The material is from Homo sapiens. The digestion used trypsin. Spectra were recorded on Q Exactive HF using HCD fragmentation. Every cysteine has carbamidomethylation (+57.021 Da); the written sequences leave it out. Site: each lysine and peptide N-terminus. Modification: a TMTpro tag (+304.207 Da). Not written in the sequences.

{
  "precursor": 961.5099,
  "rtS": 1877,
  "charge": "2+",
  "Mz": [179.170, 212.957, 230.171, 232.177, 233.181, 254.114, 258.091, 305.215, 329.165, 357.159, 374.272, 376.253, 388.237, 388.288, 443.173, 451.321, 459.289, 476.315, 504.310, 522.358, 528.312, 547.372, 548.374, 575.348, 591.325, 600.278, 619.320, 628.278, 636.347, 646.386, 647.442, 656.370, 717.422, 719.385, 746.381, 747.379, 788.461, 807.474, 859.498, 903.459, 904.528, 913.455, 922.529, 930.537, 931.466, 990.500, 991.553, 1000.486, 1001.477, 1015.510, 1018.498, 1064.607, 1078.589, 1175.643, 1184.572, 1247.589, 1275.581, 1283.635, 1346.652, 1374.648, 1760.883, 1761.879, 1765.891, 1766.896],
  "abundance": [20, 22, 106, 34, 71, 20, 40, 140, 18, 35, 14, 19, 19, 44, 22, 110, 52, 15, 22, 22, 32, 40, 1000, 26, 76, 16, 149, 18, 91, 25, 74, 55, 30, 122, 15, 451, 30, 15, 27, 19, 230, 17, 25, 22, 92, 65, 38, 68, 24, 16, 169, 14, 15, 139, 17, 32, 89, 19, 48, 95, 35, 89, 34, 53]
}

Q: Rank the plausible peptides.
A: PGCQPSSPCVPK (firm)

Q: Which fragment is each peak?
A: 258.091 -> int(PC); 305.215 -> cleaved tag; 357.159 -> int(PCV); 374.272 -> a1; 443.173 -> int(GCQP); 451.321 -> y1; 459.289 -> b2; 548.374 -> y2; 591.325 -> a3; 619.320 -> b3; 628.278 -> int(PSSPCV); 647.442 -> y3; 719.385 -> a4; 747.379 -> b4; 807.474 -> y4; 904.528 -> y5; 913.455 -> b6-H2O; 931.466 -> b6; 990.500 -> a7; 991.553 -> y6; 1000.486 -> b7-H2O; 1001.477 -> b7-NH3; 1018.498 -> b7; 1078.589 -> y7; 1175.643 -> y8; 1247.589 -> a9; 1275.581 -> b9; 1346.652 -> a10; 1374.648 -> b10